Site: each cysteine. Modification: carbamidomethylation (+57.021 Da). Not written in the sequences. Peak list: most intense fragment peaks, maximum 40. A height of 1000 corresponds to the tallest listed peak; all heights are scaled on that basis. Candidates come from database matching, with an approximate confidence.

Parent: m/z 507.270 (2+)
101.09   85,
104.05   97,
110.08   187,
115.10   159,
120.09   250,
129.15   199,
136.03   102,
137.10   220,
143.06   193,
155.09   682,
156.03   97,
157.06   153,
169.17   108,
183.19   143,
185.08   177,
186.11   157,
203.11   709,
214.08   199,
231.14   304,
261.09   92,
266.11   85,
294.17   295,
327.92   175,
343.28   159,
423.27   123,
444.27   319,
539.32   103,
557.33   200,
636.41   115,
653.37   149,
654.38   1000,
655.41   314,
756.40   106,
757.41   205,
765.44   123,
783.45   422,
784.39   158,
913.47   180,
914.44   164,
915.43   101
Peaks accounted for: immonium M 104.05, y1 185.08, a2 203.11, b2 231.14, y6(2+) 327.92, y3 343.28, y4 444.27, y5-H2O 539.32, y5 557.33, y6-H2O 636.41, b6-H2O 653.37, y6 654.38, y6+i 655.41, y7-H2O 765.44, y7 783.45, y7+i 784.39, y8 914.44, y8+i 915.43
Putative peptide: VMEPLTASR(+10.01) [99%]
Calculated mass: 1012.5251 Da | Share of listed intensity explained: 54% | From protein: Suppressor of SWI4 1 homolog (PPAN, Q9NQ55) | Position in protein: 53-61 | Order not fixed by the main ion series: A7-S8

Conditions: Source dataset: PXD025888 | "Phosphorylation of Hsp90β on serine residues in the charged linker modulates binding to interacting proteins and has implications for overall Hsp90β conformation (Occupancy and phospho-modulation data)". The sample material stems from Homo sapiens. What were the spectra measured on? Orbitrap Fusion. Low-resolution MS/MS; allow 0.5 m/z on fragment masses.